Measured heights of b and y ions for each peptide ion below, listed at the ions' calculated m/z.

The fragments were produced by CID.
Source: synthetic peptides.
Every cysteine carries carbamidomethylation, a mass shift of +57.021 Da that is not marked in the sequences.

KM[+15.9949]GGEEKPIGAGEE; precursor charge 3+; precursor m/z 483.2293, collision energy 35
<pre>
1) 148.060 5 "y1+"
2) 167.083 1 "b3++"
3) 260.115 1 "b5++"
4) 276.138 1 "b2+"
5) 277.103 1 "y2+"
6) 324.637 1 "b6++"
7) 333.159 1 "b3+"
8) 334.124 4 "y3+"
9) 388.684 14 "b7++"
10) 390.181 1 "b4+"
11) 400.711 1 "y8++"
12) 405.162 1 "y4+"
13) 437.210 1 "b8++"
14) 462.183 4 "y5+"
15) 465.232 1 "y9++"
16) 493.752 6 "b9++"
17) 519.223 1 "b5+"
18) 522.263 3 "b10++"
19) 529.754 1 "y10++"
20) 557.782 18 "b11++"
21) 558.264 16 "y11++"
22) 575.267 1 "y6+"
23) 586.292 6 "b12++"
24) 586.775 5 "y12++"
25) 648.266 3 "b6+"
26) 650.814 100 "b13++"
27) 660.293 1 "y13++"
28) 672.320 8 "y7+"
29) 776.361 1 "b7+"
30) 800.415 1 "y8+"
31) 929.457 1 "y9+"
32) 986.498 1 "b9+"
33) 1043.519 1 "b10+"
34) 1171.578 1 "b12+"
</pre>

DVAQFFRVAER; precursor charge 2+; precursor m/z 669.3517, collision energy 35
<pre>
1) 215.103 2 "b2+"
2) 286.140 2 "b3+"
3) 304.162 1 "y2+"
4) 315.688 1 "y5++"
5) 375.199 2 "y3+"
6) 389.222 1 "y6++"
7) 414.198 1 "b4+"
8) 432.722 1 "b7++"
9) 462.756 1 "y7++"
10) 474.267 6 "y4+"
11) 482.256 1 "b8++"
12) 517.775 1 "b9++"
13) 526.785 1 "y8++"
14) 561.267 3 "b5+"
15) 562.304 6 "y9++"
16) 582.296 1 "b10++"
17) 611.838 100 "y10++"
18) 630.368 3 "y5+"
19) 708.335 1 "b6+"
20) 777.437 1 "y6+"
21) 864.436 5 "b7+"
22) 924.505 1 "y7+"
23) 963.505 1 "b8+"
24) 1034.542 3 "b9+"
25) 1052.564 1 "y8+"
26) 1123.601 1 "y9+"
27) 1163.584 13 "b10+"
</pre>

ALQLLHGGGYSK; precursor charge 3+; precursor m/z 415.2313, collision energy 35
<pre>
1) 147.113 1 "y1+"
2) 185.128 10 "b2+"
3) 199.108 1 "y3++"
4) 234.145 1 "y2+"
5) 256.129 1 "y5++"
6) 313.187 3 "b3+"
7) 338.711 1 "b6++"
8) 353.169 2 "y7++"
9) 367.221 1 "b7++"
10) 397.208 1 "y3+"
11) 409.711 2 "y8++"
12) 424.243 1 "b9++"
13) 426.271 1 "b4+"
14) 454.230 1 "y4+"
15) 466.253 18 "y9++"
16) 505.775 1 "b10++"
17) 511.251 1 "y5+"
18) 530.283 100 "y10++"
19) 539.355 1 "b5+"
20) 549.291 1 "b11++"
21) 568.273 2 "y6+"
22) 586.825 3 "y11++"
23) 705.331 1 "y7+"
24) 733.436 1 "b7+"
25) 790.457 1 "b8+"
26) 818.416 1 "y8+"
27) 931.500 1 "y9+"
28) 1010.542 1 "b10+"
</pre>

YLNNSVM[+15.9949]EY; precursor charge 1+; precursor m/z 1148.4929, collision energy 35
<pre>
1) 391.198 6 "b3+"
2) 458.159 35 "y3+"
3) 505.241 13 "b4+"
4) 557.228 25 "y4+"
5) 592.273 18 "b5+"
6) 644.260 13 "y5+"
7) 691.341 46 "b6+"
8) 758.303 25 "y6+"
9) 838.376 27 "b7+"
10) 872.345 46 "y7+"
11) 967.419 100 "b8+"
12) 985.430 7 "y8+"
</pre>

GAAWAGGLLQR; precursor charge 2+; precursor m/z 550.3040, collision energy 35
<pre>
1) 175.119 4 "y1+"
2) 200.103 5 "b3+"
3) 303.178 13 "y2+"
4) 322.198 1 "y6++"
5) 357.716 1 "y7++"
6) 386.182 20 "b4+"
7) 416.262 18 "y3+"
8) 450.756 23 "y8++"
9) 457.219 76 "b5+"
10) 486.275 32 "y9++"
11) 514.241 15 "b6+"
12) 529.346 32 "y4+"
13) 571.262 4 "b7+"
14) 586.367 22 "y5+"
15) 643.389 100 "y6+"
16) 684.346 12 "b8+"
17) 714.426 77 "y7+"
18) 797.430 12 "b9+"
19) 900.505 9 "y8+"
20) 925.489 10 "b10+"
21) 971.542 1 "y9+"
</pre>

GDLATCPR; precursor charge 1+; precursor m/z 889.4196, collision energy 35
<pre>
1) 272.172 1 "y2+"
2) 286.140 1 "b3+"
3) 357.177 1 "b4+"
4) 432.202 1 "y3+"
5) 458.225 1 "b5+"
6) 533.250 1 "y4+"
7) 604.287 1 "y5+"
8) 618.255 1 "b6+"
9) 715.308 1 "b7+"
10) 717.371 100 "y6+"
</pre>

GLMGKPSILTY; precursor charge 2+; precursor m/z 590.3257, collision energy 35
<pre>
1) 171.113 1 "b2+"
2) 182.081 14 "y1+"
3) 244.138 1 "b5++"
4) 283.129 64 "y2+"
5) 302.153 8 "b3+"
6) 336.181 1 "b7++"
7) 359.175 8 "b4+"
8) 396.213 17 "y3+"
9) 411.242 12 "y7++"
10) 449.265 6 "b9++"
11) 487.270 39 "b5+"
12) 499.789 82 "b10++"
13) 505.273 57 "y9++"
14) 509.297 3 "y4+"
15) 561.815 1 "y10++"
16) 584.323 1 "b6+"
17) 596.329 2 "y5+"
18) 671.354 3 "b7+"
19) 693.382 34 "y6+"
20) 784.439 38 "b8+"
21) 821.477 4 "y7+"
22) 878.498 35 "y8+"
23) 897.523 100 "b9+"
24) 998.570 44 "b10+"
25) 1009.539 15 "y9+"
</pre>

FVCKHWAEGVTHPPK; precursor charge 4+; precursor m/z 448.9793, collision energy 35
<pre>
1) 147.113 3 "y1+"
2) 160.097 1 "y4+++"
3) 171.113 3 "y3++"
4) 193.780 1 "y5+++"
5) 239.642 4 "y4++"
6) 244.166 6 "y2+"
7) 247.144 9 "b2+"
8) 268.138 1 "b4++"
9) 286.807 1 "b6+++"
10) 290.166 2 "y5++"
11) 310.487 1 "b7+++"
12) 312.503 1 "y9+++"
13) 336.668 2 "b5++"
14) 339.700 1 "y6++"
15) 341.218 50 "y3+"
16) 353.501 1 "b8+++"
17) 368.211 3 "y7++"
18) 372.508 1 "b9+++"
19) 374.529 6 "y10+++"
20) 405.531 1 "b10+++"
21) 407.175 9 "b3+"
22) 420.216 7 "y11+++"
23) 429.708 17 "b6++"
24) 432.732 7 "y8++"
25) 462.914 2 "y12+++"
26) 465.226 3 "b7++"
27) 468.251 11 "y9++"
28) 478.277 3 "y4+"
29) 484.900 23 "b12+++"
30) 516.258 100 "y13+++"
31) 529.747 5 "b8++"
32) 535.270 4 "b4+"
33) 549.280 8 "y14+++"
34) 549.601 25 "b14+++"
35) 558.258 7 "b9++"
36) 561.291 10 "y10++"
37) 579.325 5 "y5+"
38) 607.792 10 "b10++"
39) 629.820 6 "y11++"
40) 658.316 12 "b11++"
41) 672.329 1 "b5+"
42) 678.393 1 "y6+"
43) 693.867 1 "y12++"
44) 726.846 13 "b12++"
45) 735.415 6 "y7+"
46) 773.883 1 "y13++"
47) 775.372 1 "b13++"
48) 823.417 1 "y14++"
49) 823.898 1 "b14++"
50) 858.408 1 "b6+"
51) 864.457 3 "y8+"
52) 929.445 1 "b7+"
53) 935.495 1 "y9+"
54) 1058.488 1 "b8+"
55) 1115.509 1 "b9+"
56) 1121.574 1 "y10+"
57) 1214.578 1 "b10+"
58) 1315.625 1 "b11+"
</pre>

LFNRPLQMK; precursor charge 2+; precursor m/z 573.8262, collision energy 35
<pre>
1) 260.152 6 "y4++"
2) 261.160 10 "b2+"
3) 266.156 1 "b4++"
4) 278.153 19 "y2+"
5) 308.678 1 "y5++"
6) 371.224 5 "b6++"
7) 375.203 4 "b3+"
8) 406.212 9 "y3+"
9) 435.253 23 "b7++"
10) 443.750 16 "y7++"
11) 500.773 13 "b8++"
12) 517.284 29 "y8++"
13) 519.296 8 "y4+"
14) 531.304 39 "b4+"
15) 616.349 33 "y5+"
16) 628.357 5 "b5+"
17) 741.441 29 "b6+"
18) 772.450 10 "y6+"
19) 869.499 100 "b7+"
20) 886.493 33 "y7+"
21) 1000.540 55 "b8+"
22) 1033.561 6 "y8+"
</pre>